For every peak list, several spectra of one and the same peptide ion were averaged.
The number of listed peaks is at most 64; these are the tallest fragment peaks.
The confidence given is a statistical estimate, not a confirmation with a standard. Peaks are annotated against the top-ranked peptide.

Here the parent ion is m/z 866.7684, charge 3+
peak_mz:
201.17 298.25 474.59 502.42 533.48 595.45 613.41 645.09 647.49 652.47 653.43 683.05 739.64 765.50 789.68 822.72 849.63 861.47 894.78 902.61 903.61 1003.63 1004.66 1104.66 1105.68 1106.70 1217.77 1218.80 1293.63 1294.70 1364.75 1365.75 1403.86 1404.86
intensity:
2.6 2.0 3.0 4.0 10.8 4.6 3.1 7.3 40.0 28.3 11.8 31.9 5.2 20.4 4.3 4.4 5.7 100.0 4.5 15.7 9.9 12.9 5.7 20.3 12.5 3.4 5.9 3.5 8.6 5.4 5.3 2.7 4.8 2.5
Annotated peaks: y6 652.47; y7 765.50; y10 1104.66; y8 902.61; y9 1003.63; y10 iso1 1105.68; y6 iso1 653.43; y8 iso1 903.61; b11-NH3 1293.63; y12 2+ 645.09; y11 1217.77; y9 iso1 1004.66; b11-NH3 iso1 1294.70; b12-NH3 1364.75; y13 1403.86; y5 595.45; b14-H2O 2+ 789.68; y9 2+ 502.42; y11 iso1 1218.80; b5-NH3 613.41; b12-NH3 iso1 1365.75; y13 iso1 1404.86; y5 2+ 298.25
Peptide candidates:
#1 QESERHTDVIDAITTHLGIGSYR (confidence 90%)
PTMs: none; Elemental formula: C110H176N34O39; Bonds covered: 9 of 22; Protein match: Phosphoenolpyruvate carboxylase 1 (PEP1, P04711); Order not shown by the fragments: Q1-I10, I19-R23

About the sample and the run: The sample was prepared from Zea mays. Fragmentation mode: HCD. Fragment masses are of low resolution, good to about 0.5 m/z.